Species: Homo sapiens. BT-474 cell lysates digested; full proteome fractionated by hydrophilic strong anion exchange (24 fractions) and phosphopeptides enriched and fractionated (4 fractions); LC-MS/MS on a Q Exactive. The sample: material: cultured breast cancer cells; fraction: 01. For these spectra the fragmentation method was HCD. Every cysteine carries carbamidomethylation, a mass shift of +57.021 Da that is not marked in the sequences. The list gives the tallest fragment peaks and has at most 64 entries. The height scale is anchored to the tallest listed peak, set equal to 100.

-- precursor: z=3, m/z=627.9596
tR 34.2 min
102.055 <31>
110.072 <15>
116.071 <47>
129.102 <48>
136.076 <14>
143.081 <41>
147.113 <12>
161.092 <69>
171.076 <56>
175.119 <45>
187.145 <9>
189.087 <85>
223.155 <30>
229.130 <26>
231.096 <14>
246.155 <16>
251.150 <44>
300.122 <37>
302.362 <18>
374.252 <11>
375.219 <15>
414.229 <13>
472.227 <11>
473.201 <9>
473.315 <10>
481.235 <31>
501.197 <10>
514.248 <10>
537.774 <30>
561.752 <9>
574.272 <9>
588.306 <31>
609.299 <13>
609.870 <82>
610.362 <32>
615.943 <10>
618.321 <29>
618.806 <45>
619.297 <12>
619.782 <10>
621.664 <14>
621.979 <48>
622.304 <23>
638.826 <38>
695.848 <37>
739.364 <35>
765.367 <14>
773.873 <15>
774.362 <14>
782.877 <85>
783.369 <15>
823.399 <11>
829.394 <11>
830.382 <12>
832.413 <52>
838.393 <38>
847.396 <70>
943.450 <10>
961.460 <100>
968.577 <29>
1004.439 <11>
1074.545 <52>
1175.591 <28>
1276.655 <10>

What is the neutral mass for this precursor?
1880.857 Da, from (m/z − 1.00728) × 3.

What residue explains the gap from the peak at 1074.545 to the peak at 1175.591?
The gap amounts to 101.046; the matching residue is threonine (T) at residue mass 101.048.

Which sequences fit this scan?
STESSNTTIEDEDVKAR, probability 99%

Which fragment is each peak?
ion	m/z
immonium E	102.055
a2	161.092
b2-H2O	171.076
y1	175.119
b2	189.087
y2-NH3	229.130
internal-TE	231.096
y2	246.155
b3-H2O	300.122
y3	374.252
y8-H2O^2	472.227
y4	473.315
y8^2	481.235
y9^2	537.774
y10^2	588.306
y11^2	638.826
y12^2	695.848
y13^2	739.364
y14-H2O^2	773.873
y14-NH3^2	774.362
y14^2	782.877
y7	832.413
y15-H2O^2	838.393
y15^2	847.396
y8-H2O	943.450
y8	961.460
y9	1074.545
y10	1175.591
y11	1276.655